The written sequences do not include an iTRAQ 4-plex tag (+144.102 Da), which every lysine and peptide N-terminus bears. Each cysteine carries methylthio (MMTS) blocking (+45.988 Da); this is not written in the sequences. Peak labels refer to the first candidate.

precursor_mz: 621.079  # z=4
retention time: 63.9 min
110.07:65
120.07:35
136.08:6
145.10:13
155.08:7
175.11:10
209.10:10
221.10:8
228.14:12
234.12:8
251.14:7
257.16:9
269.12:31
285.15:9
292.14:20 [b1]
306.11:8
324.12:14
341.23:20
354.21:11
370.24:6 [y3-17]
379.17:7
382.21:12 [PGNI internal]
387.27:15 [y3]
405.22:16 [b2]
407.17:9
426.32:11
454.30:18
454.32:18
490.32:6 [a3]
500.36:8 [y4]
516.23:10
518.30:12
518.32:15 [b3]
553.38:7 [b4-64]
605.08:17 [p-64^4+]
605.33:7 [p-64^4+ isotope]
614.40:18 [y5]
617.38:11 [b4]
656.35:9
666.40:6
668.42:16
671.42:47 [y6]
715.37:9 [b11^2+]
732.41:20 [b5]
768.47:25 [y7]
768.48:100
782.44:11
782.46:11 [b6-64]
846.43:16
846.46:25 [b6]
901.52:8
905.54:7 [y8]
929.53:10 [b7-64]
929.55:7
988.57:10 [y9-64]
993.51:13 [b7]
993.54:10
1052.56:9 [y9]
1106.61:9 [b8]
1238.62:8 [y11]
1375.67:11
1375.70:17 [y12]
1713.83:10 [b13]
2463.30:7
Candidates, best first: {"M(ox)LLVDNFIHADM(ox)HPGNILVR": 0.99}
Mods: oxidation on M1 and oxidation on M12 | Elemental formula: C107[13C]3H177N30[15N]O30S2 | Cleavages seen: 16 of 19 | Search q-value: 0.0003 | Observed mass: 2480.287 Da | Residues the ladder does not order: A10-D11, L18-R20

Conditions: Sample species: Arabidopsis thaliana. The sample: material: root; fraction: SCX fraction 48. For digestion, trypsin was used. Acquisition was done on TripleTOF 5600.